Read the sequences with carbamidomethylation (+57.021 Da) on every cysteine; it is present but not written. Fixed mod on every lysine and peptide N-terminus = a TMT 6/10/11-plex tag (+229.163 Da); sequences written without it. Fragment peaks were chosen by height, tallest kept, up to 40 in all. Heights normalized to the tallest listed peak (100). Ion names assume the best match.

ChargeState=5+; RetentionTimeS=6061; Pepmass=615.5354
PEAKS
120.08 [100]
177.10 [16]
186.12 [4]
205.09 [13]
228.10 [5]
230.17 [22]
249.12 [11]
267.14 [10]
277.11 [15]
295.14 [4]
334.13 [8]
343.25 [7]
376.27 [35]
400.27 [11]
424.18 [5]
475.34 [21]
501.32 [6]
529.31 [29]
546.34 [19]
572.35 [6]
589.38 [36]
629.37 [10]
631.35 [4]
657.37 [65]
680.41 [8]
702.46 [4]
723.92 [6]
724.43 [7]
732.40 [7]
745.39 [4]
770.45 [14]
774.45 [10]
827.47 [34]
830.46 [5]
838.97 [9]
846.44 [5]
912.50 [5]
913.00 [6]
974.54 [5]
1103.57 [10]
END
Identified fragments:
- 376.27: y(1) +K
- 475.34: y(2) +V
- 589.38: y(3) +N
- 702.46: y(4) +I
- 680.41: y(8)²⁺
- 723.92: y(9)²⁺ +S
- 774.45: y(10)²⁺ +T
- 838.97: y(11)²⁺ +E
- 912.50: y(12)²⁺ +F
- 343.25: b(1) +L
- 400.27: b(2) +G
- 529.31: b(3) +E
- 657.37: b(4) +Q
- 770.45: b(5) +L
- 827.47: b(6) +G
- 974.54: b(7) +F
- 1103.57: b(8) +E
- 572.35: y(3)-NH3
- 830.46: y(11)-NH3²⁺
- 501.32: a(3)
- 629.37: a(4)
- 177.10: internal GF-CO
- 205.09: internal GF
- 249.12: internal FE-CO
- 267.14: internal FF-CO
- 277.11: internal FE
- 295.14: internal FF
- 334.13: internal GFE
- 424.18: internal FEF
- 631.35: internal SAKD
- 120.08: imm. F
- 230.17: tag ion
- 724.43: y(9)²⁺ isotope
- 913.00: y(12)²⁺ isotope
Peptide: LGEQLGFEFFETSAKDNINVK
How sure: 0.99
Modifications: only the fixed ones
Formula: C132[13C]12H224N29[15N]3O41
Theoretical neutral mass: 3072.6740 Da
Mass error: -10.9 ppm
Matched intensity: 93%
Cleavages seen: 17 of 20
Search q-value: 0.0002
Protein match: Ras-related protein Rab-3C (Rab3c, P62823)
Species: Mus musculus
Stretches of unproven order: A14-N17

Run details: In terms of species, the sample is from Mus musculus. Recorded for this sample: run type: fraction series; material: striatum; mixed conditions: vehicle + L-dopa and sitagliptin + L-dopa; fraction: fraction 11. Protease used: trypsin. Instrument: Orbitrap Exploris 240 (fragmentation by HCD).